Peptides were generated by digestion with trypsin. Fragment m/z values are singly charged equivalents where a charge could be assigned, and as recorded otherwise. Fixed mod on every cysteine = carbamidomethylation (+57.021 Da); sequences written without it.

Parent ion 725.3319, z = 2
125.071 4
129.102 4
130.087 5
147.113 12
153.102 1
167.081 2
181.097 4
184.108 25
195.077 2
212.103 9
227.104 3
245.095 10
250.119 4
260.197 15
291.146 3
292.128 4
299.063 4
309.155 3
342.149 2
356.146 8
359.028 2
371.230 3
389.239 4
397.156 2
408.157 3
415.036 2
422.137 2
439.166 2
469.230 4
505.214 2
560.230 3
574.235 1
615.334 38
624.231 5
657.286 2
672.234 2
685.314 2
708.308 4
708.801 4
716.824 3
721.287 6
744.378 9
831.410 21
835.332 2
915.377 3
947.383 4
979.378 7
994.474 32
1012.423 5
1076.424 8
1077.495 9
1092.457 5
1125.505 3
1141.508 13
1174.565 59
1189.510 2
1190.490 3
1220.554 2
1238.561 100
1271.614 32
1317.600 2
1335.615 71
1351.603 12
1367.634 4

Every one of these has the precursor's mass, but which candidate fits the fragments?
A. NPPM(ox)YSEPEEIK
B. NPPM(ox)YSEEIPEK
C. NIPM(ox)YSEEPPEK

A, NPPM(ox)YSEPEEIK. b and y ion matches: 13 for A, 11 for B and 2 for C.

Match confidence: 0.99
Ions assigned: 129.102 y(1)-H2O; 130.087 y(1)-NH3; 147.113 y(1); 184.108 a(2); 195.077 b(2)-NH3; 212.103 b(2); 227.104 internal EP; 245.095 internal PM(ox); 260.197 y(2); 291.146 b(3)-H2O; 292.128 b(3)-NH3; 309.155 b(3); 342.149 internal PPM(ox); 356.146 internal EPE; 371.230 y(3)-H2O; 389.239 y(3); 408.157 internal PM(ox)Y; 439.166 b(4)-NH3; 469.230 internal PEEI; 505.214 internal PPM(ox)Y; 615.334 y(5); 624.231 internal PM(ox)YSE; 716.824 parent-NH3²⁺; 721.287 internal PPM(ox)YSE; 744.378 y(6); 831.410 y(7); 835.332 b(7); 994.474 y(8); 1141.508 y(9); 1174.565 y(10)-CH4SO; 1220.554 y(10)-H2O; 1238.561 y(10); 1271.614 y(11)-CH4SO; 1317.600 y(11)-H2O; 1335.615 y(11)